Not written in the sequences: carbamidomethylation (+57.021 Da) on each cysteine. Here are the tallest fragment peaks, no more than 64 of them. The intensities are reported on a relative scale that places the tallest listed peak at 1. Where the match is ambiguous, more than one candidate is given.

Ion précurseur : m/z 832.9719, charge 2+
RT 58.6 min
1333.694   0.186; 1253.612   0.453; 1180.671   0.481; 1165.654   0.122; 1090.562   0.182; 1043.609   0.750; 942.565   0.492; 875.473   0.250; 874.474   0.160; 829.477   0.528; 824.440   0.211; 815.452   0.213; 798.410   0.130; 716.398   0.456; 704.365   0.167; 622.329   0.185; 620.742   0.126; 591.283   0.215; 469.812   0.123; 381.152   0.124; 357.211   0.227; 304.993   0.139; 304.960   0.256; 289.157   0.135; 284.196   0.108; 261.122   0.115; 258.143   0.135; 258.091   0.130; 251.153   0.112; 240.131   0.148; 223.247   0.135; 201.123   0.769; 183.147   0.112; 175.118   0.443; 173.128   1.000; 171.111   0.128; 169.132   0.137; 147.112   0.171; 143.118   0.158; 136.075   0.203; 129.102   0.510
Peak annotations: y1 +R 175.118 | y2 +N 289.157 | y6 716.398 | y7 +L 829.477 | y8 +L 942.565 | y9 +T 1043.609 | y10 +H 1180.671 | b3 +KID 357.211 | b5 +QH 622.329 | precursor-NH3(2+) 824.440
Proposed sequence: KIDQHTLLQSIVNR
Match confidence: secure, 99%
Alternative assignments: none in contention
Monoisotopic mass: 1663.9370 Da
Precursor mass error: -4.6 ppm
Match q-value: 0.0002
Species: Mus musculus
Order not fixed by the main ion series: K1-D3, Q9-V12

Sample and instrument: The sample under study is from Mus musculus. Sample conditions: material: male germ cells; fraction: fraction 5. Digestion was done with trypsin. Instrument and fragmentation method: Q Exactive HF, HCD.